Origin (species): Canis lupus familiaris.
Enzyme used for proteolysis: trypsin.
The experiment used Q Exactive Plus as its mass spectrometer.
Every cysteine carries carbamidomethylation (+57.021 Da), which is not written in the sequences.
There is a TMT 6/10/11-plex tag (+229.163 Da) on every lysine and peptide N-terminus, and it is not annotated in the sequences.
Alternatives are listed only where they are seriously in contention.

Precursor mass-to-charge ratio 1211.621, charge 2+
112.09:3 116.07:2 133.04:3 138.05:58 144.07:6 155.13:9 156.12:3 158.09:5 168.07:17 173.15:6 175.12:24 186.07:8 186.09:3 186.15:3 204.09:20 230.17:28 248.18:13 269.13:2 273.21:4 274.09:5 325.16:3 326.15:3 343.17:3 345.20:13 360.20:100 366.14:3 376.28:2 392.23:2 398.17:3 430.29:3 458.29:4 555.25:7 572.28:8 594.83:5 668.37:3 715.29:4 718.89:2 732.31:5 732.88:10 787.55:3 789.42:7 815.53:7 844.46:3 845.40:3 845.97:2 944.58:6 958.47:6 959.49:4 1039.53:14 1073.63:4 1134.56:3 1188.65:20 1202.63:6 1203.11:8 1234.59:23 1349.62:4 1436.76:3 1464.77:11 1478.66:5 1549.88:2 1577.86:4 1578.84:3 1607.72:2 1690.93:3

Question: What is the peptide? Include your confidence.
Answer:
* DLKEEDFELLCPDGQR (99%)

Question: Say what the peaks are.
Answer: 112.09: Imm-R-NH3 | 133.04: Imm-C(cam) | 158.09: y1-NH3 | 175.12: y1 | 230.17: tag ion | 343.17: y3-NH3 | 345.20: b1 | 360.20: y3 | 398.17: internal PDGQ | 430.29: a2 | 458.29: b2 | 555.25: y5-NH3 | 572.28: y5 | 715.29: y6-NH3 | 732.31: y6 | 732.88: b8(2+) | 787.55: a3 | 789.42: b9(2+) | 815.53: b3 | 845.40: y7 | 845.97: b10(2+) | 944.58: b4 | 958.47: y8 | 1039.53: y15(2+) | 1073.63: b5 | 1188.65: b6 | 1202.63: prec-H2O(2+) | 1203.11: prec-NH3(2+) | 1234.59: y10 | 1349.62: y11 | 1436.76: a8 | 1464.77: b8 | 1478.66: y12 | 1577.86: b9 | 1607.72: y13 | 1690.93: b10

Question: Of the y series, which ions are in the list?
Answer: y1, y3, y5, y6, y7, y8, y10, y11, y12, y13 and y15.

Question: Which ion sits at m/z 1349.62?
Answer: Identity of m/z 1349.62: y11 - the last 11 residues (DFELLCPDGQR), charge 1+.

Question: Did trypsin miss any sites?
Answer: Yes; the enzyme missed 1, after K3.

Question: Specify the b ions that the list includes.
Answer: b1, b2, b3, b4, b5, b6, b8, b9 and b10.